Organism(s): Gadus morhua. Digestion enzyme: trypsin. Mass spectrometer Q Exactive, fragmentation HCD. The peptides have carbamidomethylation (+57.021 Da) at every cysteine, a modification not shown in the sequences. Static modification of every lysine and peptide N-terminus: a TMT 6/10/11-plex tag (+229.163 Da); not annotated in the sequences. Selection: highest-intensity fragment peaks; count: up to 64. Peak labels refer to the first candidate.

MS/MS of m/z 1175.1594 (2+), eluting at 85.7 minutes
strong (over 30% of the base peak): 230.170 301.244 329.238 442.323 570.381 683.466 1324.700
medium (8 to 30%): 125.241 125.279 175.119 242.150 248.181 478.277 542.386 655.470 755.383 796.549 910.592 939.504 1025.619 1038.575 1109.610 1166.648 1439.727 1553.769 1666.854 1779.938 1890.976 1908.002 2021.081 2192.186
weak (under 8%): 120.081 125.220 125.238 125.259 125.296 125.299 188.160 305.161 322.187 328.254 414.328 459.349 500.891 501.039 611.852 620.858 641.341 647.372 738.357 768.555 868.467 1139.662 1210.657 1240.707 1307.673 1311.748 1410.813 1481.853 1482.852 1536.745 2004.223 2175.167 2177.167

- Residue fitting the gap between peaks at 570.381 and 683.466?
  The two peaks differ by 113.085; this matches leucine or isoleucine (L/I), residue mass 113.084.

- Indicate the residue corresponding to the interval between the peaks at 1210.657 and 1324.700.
  The observed gap, 114.043, agrees with the residue mass of asparagine (N), 114.043.

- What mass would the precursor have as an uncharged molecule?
  The m/z less the proton mass (1.00728), all multiplied by 2, is 2348.304 Da.

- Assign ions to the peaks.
  y1 +R (175.119), y2 +F (322.187), y4 +GV (478.277), y5 +Y (641.341), y6 +N (755.383), y7 +I (868.467), y8 +A (939.504), y9 +V (1038.575), y10 +A (1109.610), y11 +T (1210.657), y12 +N (1324.700), y13 +D (1439.727), y14 +N (1553.769), y15 +I (1666.854), y16 +L (1779.938), y17 +Q (1908.002), y18 +L (2021.081), b1 +V (329.238), b2 +L (442.323), b3 +Q (570.381), b4 +L (683.466), b5 +I (796.549), b6 +N (910.592), b7 +D (1025.619), b8 +N (1139.662), b9 +T (1240.707), b10 +A (1311.748), b11 +V (1410.813), b12 +A (1481.853), y2-NH3 (305.161), y6-NH3 (738.357), y12-NH3 (1307.673), y14-NH3 (1536.745), y17-NH3 (1890.976), a1 (301.244), a2 (414.328), a3 (542.386), a4 (655.470), a5 (768.555), prec-NH3^2+ (1166.648), LQ internal (242.150), imm(F) (120.081), cleaved tag (230.170), b12 isotope (1482.852)

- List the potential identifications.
    VLQLINDNTAVAINYGVFR [high]

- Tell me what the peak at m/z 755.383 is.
  Peak m/z 755.383 -> y6: the last 6 residues (NYGVFR), charge 1+.

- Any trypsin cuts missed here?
  Missed cleavages: none.

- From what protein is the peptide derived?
  Hypoxia up-regulated protein 1 (hyou1, A0A8C5FM03), residues 191 to 209.

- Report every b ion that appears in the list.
  b1, b2, b3, b4, b5, b6, b7, b8, b9, b10, b11 and b12.